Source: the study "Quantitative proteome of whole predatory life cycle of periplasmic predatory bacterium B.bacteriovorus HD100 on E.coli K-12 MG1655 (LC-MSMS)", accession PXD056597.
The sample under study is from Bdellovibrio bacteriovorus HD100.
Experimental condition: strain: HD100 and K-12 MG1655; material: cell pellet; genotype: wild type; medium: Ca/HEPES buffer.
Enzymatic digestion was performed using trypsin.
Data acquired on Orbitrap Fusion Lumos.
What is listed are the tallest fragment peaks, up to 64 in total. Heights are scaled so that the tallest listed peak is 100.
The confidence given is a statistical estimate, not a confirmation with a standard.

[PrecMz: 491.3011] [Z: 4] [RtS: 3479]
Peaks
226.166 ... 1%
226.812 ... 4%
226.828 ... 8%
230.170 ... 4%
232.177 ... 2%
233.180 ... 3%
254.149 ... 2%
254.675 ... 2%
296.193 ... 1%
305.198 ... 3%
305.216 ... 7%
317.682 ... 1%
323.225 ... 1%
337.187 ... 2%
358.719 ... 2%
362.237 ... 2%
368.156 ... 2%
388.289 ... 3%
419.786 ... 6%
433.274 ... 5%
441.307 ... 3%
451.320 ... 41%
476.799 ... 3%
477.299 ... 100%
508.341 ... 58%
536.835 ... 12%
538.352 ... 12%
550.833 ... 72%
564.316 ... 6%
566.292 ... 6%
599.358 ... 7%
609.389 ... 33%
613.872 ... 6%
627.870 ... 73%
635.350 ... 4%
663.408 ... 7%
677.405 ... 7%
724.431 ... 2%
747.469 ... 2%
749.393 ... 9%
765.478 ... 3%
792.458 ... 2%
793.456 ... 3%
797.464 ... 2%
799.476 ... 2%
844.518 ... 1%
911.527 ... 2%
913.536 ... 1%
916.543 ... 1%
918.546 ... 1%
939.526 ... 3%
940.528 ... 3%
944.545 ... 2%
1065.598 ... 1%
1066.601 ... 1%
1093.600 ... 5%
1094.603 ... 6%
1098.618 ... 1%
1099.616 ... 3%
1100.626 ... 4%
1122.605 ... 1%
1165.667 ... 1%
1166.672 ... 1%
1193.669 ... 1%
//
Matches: {"[TMTpro]-TK[TMTpro]DFPGVTGK[TMTpro]": 0.99}
Precursor mass error: -0.7 ppm; Explained intensity: 73%; Cleavages seen: 8 of 9; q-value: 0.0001; Protein: Branched-chain amino acid ABC transporter, amino acid-binding protein (Bd3385, Q6MHZ9); Position in protein: 333-342; Precursor neutral mass: 1961.175 Da
Peaks accounted for: [(226.166, "y1^2+"), (254.149, "int PGV"), (254.675, "y2^2+"), (296.193, "y3-H2O^2+"), (305.198, "y3^2+"), (305.216, "cleaved tag"), (419.786, "b2^2+"), (451.320, "y1"), (477.299, "b3^2+"), (508.341, "y2"), (550.833, "b4^2+"), (599.358, "b5^2+"), (609.389, "y3"), (627.870, "b6^2+"), (677.405, "b7^2+"), (747.469, "y5-H2O"), (765.478, "y5"), (792.458, "int K[TMTpro]DFP"), (844.518, "y6-H2O")]